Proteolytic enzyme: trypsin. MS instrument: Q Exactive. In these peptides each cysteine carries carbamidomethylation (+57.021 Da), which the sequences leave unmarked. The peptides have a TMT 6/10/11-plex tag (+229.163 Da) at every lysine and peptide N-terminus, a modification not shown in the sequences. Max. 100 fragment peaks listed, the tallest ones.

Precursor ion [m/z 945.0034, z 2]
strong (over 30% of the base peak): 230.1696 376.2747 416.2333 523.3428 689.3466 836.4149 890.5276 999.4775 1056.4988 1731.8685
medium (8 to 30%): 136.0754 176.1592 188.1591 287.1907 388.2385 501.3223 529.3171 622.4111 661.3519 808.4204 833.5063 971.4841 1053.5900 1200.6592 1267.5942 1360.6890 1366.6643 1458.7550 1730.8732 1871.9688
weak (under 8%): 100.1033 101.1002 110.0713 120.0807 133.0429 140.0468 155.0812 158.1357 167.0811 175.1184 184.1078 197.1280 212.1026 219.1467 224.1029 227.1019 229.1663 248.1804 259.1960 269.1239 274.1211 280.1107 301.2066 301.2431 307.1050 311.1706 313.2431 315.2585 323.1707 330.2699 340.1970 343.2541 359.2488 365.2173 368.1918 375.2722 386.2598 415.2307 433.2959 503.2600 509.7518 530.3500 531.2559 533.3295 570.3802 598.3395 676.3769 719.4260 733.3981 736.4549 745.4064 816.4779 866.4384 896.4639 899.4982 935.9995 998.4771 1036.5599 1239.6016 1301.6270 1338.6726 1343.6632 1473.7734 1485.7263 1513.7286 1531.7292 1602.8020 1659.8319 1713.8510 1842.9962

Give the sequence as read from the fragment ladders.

Precursor: m/z 945.0034; charge: 2+; neutral mass: 1887.992 Da.

y ladder from the C-terminus, baseline water + proton = 19.018:
y1 376.2747: +357.2569 = K(+229.16)
y2 523.3428: +147.0681 = F
y3 622.4111: +99.0683 = V
y4 736.4549: +114.0438 = N
y5 833.5063: +97.0514 = P
y6 890.5276: +57.0213 = G
y7 1053.5900: +163.0624 = Y
y8 1200.6592: +147.0692 = F
y9 1360.6890: +160.0298 = C(+57.02)
y10 1473.7734: +113.0844 = L/I
y11 1602.8020: +129.0286 = E
Delta mass, final y ion to intact peptide (MH+): 286.20 = G with the terminal +229.16

b series (read from the N-terminus; start 1.007, a proton):
b1 287.1907: +286.1834 = G with the terminal +229.16
b2 416.2333: +129.0426 = E
b3 529.3171: +113.0838 = L/I
b4 689.3466: +160.0295 = C(+57.02)
b5 836.4149: +147.0683 = F
b6 999.4775: +163.0626 = Y
b7 1056.4988: +57.0213 = G
b9 1267.5942: +211.0954 = a gap, perhaps N + P
b10 1366.6643: +99.0701 = V
b11 1513.7286: +147.0643 = F
MH+ minus water minus the last b ion: 357.26 = K(+229.16)

Matched to GEICFYGPNVFK, 1887.996 Da calc. These steps cannot tell L from I.

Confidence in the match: almost certain, 99%
Explained peaks: 376.2747 = y1+, 523.3428 = y2+, 622.4111 = y3+, 736.4549 = y4+, 833.5063 = y5+, 890.5276 = y6+, 1053.5900 = y7+, 1200.6592 = y8+, 1360.6890 = y9+, 1473.7734 = y10+, 1602.8020 = y11+, 287.1907 = b1+, 416.2333 = b2+, 529.3171 = b3+, 689.3466 = b4+, 836.4149 = b5+, 999.4775 = b6+, 1056.4988 = b7+, 1267.5942 = b9+, 1366.6643 = b10+, 1513.7286 = b11+, 359.2488 = y1-NH3+, 719.4260 = y4-NH3+, 816.4779 = y5-NH3+, 1036.5599 = y7-NH3+, 1343.6632 = y9-NH3+, 259.1960 = a1+, 388.2385 = a2+, 501.3223 = a3+, 661.3519 = a4+, 808.4204 = a5+, 971.4841 = a6+, 1239.6016 = a9+, 1338.6726 = a10+, 1485.7263 = a11+, 935.9995 = prec-H2O++, 155.0812 = GP internal, 184.1078 = PN-CO internal, 212.1026 = PN internal, 269.1239 = GPN internal, 274.1211 = IC internal, 311.1706 = PNV internal, 368.1918 = GPNV internal, 120.0807 = imm. F, 133.0429 = imm. C(cam), 136.0754 = imm. Y, 230.1696 = cleaved tag